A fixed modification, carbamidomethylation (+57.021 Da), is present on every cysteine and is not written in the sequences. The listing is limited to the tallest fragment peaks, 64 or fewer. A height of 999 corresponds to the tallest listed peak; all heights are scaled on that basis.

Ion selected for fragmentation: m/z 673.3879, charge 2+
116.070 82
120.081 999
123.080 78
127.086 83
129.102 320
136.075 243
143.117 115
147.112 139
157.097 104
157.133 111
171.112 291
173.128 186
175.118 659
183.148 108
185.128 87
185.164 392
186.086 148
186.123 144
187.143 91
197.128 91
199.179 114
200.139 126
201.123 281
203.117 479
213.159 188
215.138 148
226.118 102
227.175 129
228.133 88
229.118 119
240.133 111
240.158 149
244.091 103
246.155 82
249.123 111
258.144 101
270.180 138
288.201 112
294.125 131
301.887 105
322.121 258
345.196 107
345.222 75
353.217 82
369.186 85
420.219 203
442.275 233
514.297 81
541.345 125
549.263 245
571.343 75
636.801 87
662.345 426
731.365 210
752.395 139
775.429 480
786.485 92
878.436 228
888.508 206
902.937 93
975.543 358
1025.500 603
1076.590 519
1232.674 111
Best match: IGVTSLLLETGSR (confidence 0.99)
Formula: C58H104N16O20
Mass error: -0.0 ppm
Share of listed intensity explained: 33%
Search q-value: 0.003
Source protein: Tenascin-X (TNXB, A0A2B4SMH3)
Protein positions: 5233-5245
Precursor neutral mass: 1344.761 Da
Order not shown by the fragments: T10-S12
Labelled peaks: 143.117 = a2; 171.112 = b2; 175.118 = y1; 240.133 = int(GVT-18); 258.144 = int(GVT); 270.180 = b3; 353.217 = b4-18; 420.219 = y4; 549.263 = y5; 571.343 = b6; 662.345 = y6; 775.429 = y7; 888.508 = y8; 975.543 = y9; 1076.590 = y10; 1232.674 = y12

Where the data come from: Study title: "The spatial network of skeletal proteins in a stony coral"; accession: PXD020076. The sample is from Stylophora pistillata. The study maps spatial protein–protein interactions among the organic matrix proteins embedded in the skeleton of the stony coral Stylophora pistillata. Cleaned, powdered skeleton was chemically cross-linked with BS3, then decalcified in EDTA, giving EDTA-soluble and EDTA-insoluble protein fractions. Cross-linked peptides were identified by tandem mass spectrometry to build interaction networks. Sample details: material: skeleton (cleaned skeletal powder); treatment: BS3 cross-linking; extract: EDTA-insoluble skeletal organic matrix. Protease: trypsin. Spectra from Q Exactive HF.